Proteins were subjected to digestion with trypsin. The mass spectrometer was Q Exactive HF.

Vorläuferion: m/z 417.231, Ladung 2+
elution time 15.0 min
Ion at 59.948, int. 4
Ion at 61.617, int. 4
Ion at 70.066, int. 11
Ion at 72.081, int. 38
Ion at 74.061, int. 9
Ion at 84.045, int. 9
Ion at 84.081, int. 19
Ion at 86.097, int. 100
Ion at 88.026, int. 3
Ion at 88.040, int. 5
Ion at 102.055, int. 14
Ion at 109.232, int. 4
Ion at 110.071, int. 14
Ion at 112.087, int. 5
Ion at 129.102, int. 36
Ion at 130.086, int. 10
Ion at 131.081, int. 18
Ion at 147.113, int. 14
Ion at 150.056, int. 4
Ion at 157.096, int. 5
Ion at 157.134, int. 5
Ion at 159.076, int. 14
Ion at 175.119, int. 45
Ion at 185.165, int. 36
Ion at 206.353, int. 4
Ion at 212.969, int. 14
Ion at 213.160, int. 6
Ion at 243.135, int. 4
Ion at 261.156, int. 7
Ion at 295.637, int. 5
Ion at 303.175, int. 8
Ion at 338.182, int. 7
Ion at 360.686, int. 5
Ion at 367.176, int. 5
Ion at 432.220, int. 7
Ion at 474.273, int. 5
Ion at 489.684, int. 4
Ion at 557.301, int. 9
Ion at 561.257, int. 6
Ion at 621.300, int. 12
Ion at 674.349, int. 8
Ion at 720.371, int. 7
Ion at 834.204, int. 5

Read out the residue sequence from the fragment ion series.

For precursor m/z 417.231 and charge 2+: neutral mass 832.447 Da.

Series: y; read from: C-terminus; start: water plus a proton (19.018):
y1 147.113: +128.095 = K
y2 261.156: +114.043 = N
y4 474.273: +213.117 = a mass that would fit G + R, or N + V
y5 621.300: +147.027 = M(+15.99)
y6 720.371: +99.071 = V
Beyond the last y ion, up to the whole peptide (MH+): 113.08 = L/I

Reading, N- to C-terminus: LVM[Oxidation][213.117]NK (unresolved stretches are given as masses). Any L could be I.

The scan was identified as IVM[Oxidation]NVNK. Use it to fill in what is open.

213.117: NV, 213.111 by calculation
Whole peptide: calculated 832.448 Da, measured 832.447.

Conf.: 99%
Fragment annotation: 72.081 is immonium V | 84.081 is immonium K-NH3 | 86.097 is immonium L/I | 129.102 is y1-H2O | 130.086 is y1-NH3 | 147.113 is y1 | 185.165 is a2 | 213.160 is b2 | 261.156 is y2 | 360.686 is y6++ | 474.273 is y4 | 557.301 is y5-CH4SO | 621.300 is y5 | 720.371 is y6